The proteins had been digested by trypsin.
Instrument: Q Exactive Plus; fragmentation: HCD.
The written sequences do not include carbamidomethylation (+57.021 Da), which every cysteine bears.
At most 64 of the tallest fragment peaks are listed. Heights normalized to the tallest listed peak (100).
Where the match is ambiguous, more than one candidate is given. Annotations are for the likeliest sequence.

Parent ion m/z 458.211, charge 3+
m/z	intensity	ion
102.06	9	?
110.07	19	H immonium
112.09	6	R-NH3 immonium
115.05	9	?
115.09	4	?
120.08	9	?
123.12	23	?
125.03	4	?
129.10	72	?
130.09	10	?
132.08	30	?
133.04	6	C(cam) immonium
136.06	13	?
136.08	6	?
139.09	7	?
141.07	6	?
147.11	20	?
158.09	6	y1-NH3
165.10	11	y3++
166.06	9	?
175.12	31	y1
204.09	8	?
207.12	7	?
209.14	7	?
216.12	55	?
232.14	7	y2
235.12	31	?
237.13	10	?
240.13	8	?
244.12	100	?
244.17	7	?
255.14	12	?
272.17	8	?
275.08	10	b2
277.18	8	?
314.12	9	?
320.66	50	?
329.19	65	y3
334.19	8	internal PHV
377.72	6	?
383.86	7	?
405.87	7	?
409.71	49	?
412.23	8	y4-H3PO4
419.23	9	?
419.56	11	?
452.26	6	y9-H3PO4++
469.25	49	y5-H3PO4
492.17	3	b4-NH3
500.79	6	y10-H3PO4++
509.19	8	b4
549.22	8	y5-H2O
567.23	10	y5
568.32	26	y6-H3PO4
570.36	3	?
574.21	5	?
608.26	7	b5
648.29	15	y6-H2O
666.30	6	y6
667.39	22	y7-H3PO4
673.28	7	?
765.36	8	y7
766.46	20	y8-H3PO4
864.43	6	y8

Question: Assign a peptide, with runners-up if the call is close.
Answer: NCPHVVVGT[Phospho]PGR 99%

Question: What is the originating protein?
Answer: ATP-dependent RNA helicase DDX39A (DDX39A, O00148), residues 163 to 174.

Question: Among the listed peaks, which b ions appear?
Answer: b2, b4 and b5.

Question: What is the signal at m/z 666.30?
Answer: m/z 666.30 is due to y6, that is, the last 6 residues (VGTPGR), charge 1+.

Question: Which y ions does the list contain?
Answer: y1, y2, y3, y5, y6, y7 and y8.